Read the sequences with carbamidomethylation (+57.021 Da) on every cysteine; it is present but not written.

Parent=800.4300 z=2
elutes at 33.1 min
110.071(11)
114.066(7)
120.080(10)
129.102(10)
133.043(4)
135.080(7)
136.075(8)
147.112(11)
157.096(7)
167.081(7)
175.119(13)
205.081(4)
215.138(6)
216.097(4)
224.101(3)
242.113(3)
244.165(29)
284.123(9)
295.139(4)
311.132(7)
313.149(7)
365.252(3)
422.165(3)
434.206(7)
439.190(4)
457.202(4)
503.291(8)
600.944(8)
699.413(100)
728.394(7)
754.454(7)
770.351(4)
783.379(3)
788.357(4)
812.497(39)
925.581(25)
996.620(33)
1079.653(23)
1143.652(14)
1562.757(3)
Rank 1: SGPSQM(+15.99)ALLPVTNIR 0.99
Precursor mass error: +0.3 ppm | Matched intensity: 63% | Protein's organism: Homo sapiens | Neutral mass: 1598.845 Da | Order taken from the database: S1-P3, S4-Q5, P10-V11, T12-I14
Peaks accounted for:
y1	175.119
int. SQ	216.097
b3-H2O	224.101
b3	242.113
int. PSQ-H2O	295.139
b4-H2O	311.132
int. PSQ	313.149
b5-H2O	439.190
b5	457.202
y4	503.291
y6	699.413
b8-H2O	770.351
b8	788.357
y7	812.497
y8	925.581
y9	996.620
y10-CH4SO	1079.653
y10	1143.652

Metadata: The sample is from Homo sapiens. Conditions of this sample: material: urine; clinical group: healthy; extract: protein fraction (ultrafiltration retentate, digested); fraction: fraction 3-5; method: LC-MS/MS, Q Exactive. The fragments were produced by HCD.